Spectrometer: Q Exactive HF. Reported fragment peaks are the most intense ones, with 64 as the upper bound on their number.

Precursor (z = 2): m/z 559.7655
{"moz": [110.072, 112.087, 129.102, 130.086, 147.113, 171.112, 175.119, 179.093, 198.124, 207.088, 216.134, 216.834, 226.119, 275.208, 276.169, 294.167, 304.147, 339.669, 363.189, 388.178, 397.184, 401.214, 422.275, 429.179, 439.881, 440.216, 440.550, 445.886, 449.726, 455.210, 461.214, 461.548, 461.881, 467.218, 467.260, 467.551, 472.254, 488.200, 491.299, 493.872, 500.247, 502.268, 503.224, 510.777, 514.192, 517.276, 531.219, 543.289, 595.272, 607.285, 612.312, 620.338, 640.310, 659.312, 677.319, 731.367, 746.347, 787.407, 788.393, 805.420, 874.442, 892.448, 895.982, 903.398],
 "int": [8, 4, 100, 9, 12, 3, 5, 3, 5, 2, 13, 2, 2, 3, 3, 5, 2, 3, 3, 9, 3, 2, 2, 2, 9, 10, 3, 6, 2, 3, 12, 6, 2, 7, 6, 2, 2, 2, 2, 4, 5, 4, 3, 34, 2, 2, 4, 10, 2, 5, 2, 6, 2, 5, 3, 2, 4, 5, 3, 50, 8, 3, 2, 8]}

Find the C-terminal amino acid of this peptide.
K, lysine.

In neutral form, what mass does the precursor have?
Taking the proton mass 1.00728 off the m/z and then multiplying by 2 gives 1117.516 Da.

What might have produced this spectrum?
#1 SKGQES(+79.97)FKK (confidence 99%)

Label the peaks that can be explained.
y1-H2O (129.102); y1-NH3 (130.086); y1 (147.113); b2-H2O (198.124); b2 (216.134); y2 (275.208); b4 (401.214); y3 (422.275); y8-H3PO4²⁺ (467.260); y4-H3PO4 (491.299); prec-H3PO4²⁺ (510.777); y5-H3PO4 (620.338); b7-H3PO4 (746.347); y7-H3PO4 (805.420); b8-H3PO4 (874.442); y7 (903.398)

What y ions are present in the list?
y1, y2, y3 and y7.

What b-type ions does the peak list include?
b2 and b4.

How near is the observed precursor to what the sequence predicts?
By calculation the m/z is 559.7657, which means an error of -0.4 ppm.